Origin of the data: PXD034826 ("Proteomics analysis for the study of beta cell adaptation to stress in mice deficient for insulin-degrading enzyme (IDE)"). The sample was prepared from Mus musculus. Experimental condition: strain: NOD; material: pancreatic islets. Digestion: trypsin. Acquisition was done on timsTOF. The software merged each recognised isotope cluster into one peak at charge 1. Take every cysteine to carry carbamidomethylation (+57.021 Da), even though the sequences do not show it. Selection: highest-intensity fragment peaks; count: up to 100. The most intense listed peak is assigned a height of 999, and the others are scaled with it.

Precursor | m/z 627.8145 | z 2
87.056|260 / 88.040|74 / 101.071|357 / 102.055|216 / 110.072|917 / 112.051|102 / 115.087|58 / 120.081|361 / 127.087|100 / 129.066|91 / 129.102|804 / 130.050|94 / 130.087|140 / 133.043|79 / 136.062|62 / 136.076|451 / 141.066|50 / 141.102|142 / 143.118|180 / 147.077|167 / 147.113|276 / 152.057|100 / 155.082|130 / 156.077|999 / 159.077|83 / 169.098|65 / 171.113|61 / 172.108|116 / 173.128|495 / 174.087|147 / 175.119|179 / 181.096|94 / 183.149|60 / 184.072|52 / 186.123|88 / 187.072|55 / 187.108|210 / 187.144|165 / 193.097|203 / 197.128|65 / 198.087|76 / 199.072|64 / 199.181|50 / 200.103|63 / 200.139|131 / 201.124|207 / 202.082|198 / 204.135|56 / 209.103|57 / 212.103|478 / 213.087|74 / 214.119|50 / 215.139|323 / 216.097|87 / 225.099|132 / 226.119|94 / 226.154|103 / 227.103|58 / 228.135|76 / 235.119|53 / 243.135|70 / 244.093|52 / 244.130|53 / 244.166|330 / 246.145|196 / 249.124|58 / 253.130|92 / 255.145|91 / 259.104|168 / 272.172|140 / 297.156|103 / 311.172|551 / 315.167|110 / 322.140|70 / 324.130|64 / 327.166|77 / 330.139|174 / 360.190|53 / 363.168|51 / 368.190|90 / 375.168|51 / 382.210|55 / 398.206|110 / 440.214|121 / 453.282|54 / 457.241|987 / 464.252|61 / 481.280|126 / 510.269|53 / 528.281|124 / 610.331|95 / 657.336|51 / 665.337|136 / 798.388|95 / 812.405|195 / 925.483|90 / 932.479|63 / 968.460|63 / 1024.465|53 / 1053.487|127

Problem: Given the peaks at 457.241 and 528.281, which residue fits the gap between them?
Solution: Delta = 71.040; match: alanine (A) (residue mass 71.037).

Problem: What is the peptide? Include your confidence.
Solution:
1) SGNALFHASTLH - confident, 99%

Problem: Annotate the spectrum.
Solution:
156.077  y1
457.241  y4
110.072  Imm-H
120.081  Imm-F
87.056  Imm-N
812.405  y7
330.139  b4
259.104  b3
665.337  y6
528.281  y5
798.388  b8
925.483  y8
968.460  b10-H2O
510.269  y5-H2O